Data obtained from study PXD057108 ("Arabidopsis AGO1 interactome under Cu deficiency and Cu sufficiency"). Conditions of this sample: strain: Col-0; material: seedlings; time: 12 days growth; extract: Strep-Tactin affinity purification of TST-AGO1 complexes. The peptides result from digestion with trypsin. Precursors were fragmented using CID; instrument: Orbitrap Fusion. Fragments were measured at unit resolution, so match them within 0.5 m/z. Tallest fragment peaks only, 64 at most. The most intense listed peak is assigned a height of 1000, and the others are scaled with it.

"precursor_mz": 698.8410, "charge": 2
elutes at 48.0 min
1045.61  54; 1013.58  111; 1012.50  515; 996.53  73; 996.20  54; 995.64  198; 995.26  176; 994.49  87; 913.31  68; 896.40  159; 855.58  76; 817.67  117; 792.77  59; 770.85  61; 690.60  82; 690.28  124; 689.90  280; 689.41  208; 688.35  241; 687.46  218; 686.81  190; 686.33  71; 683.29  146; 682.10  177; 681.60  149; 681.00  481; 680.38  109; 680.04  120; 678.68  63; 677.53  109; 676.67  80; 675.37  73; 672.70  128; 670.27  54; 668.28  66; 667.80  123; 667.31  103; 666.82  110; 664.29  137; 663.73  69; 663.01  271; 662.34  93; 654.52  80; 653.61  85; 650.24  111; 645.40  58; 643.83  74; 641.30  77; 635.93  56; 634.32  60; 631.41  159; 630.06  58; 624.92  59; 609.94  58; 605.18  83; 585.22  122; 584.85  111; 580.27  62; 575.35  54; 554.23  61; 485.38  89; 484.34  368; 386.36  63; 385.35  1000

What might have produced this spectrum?
GFM(+15.99)NNEGFVPLR
Certainty: 0.99

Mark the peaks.
m/z 385.35: y3
m/z 386.36: y3 isotope
m/z 484.34: y4
m/z 485.38: y4 isotope
m/z 580.27: b5
m/z 631.41: y5
m/z 688.35: y6
m/z 689.90: p-H2O++
m/z 896.40: b8-NH3
m/z 913.31: b8
m/z 994.49: b9-H2O
m/z 1012.50: b9
m/z 1013.58: b9 isotope
m/z 1045.61: y9

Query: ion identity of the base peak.
At m/z 385.35: y3, corresponding to the last 3 residues (PLR), charge 1+.